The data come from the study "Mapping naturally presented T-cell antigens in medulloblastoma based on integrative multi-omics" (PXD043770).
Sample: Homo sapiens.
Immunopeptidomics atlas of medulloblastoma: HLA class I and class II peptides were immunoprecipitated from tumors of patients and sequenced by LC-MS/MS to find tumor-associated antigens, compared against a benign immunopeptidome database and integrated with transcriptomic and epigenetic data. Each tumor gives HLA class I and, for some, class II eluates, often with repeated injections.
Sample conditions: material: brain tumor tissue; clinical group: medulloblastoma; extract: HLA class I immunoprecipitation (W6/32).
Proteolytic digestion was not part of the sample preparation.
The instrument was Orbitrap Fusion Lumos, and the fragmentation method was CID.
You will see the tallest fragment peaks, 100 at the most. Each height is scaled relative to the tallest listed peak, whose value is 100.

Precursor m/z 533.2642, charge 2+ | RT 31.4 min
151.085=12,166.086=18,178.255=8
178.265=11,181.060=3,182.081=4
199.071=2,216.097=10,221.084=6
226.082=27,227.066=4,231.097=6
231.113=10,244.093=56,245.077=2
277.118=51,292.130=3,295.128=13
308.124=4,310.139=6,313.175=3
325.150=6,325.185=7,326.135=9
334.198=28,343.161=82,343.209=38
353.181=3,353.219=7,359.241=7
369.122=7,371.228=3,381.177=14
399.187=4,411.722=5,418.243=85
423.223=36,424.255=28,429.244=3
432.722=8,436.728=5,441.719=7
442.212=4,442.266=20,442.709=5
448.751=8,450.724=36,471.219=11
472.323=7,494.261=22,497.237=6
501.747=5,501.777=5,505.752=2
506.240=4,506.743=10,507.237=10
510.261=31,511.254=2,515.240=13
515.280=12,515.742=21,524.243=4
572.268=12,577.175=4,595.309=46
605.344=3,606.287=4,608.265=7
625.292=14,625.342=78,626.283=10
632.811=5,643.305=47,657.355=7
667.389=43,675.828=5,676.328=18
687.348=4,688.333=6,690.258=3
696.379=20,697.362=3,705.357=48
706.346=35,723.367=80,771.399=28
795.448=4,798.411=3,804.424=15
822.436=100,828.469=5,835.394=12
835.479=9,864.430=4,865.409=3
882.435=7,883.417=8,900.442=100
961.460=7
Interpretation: NEVQTAKEF
Assignment confidence: firm, 99%
Mods: none; Chemical formula: C46H72N12O17; Calculated monoisotopic mass: 1064.5138 Da; Explained intensity: 56%; Bonds covered: 7 of 8; Organism: Homo sapiens; Observed mass: 1064.514 Da; Order not shown by the fragments: N1-E2
Peaks accounted for:
- 166.086: y1
- 295.128: y2
- 423.223: y3
- 494.261: y4
- 595.309: y5
- 723.367: y6
- 822.436: y7
- 411.722: y7++
- 244.093: b2
- 343.161: b3
- 471.219: b4
- 572.268: b5
- 643.305: b6
- 771.399: b7
- 900.442: b8
- 450.724: b8++
- 277.118: y2-H2O
- 705.357: y6-H2O
- 706.346: y6-NH3
- 353.181: y6-H2O++
- 804.424: y7-H2O
- 226.082: b2-H2O
- 227.066: b2-NH3
- 325.150: b3-H2O
- 326.135: b3-NH3
- 625.292: b6-H2O
- 626.283: b6-NH3
- 882.435: b8-H2O
- 883.417: b8-NH3
- 441.719: b8-H2O++
- 442.212: b8-NH3++
- 216.097: a2
- 429.244: int(QTAK)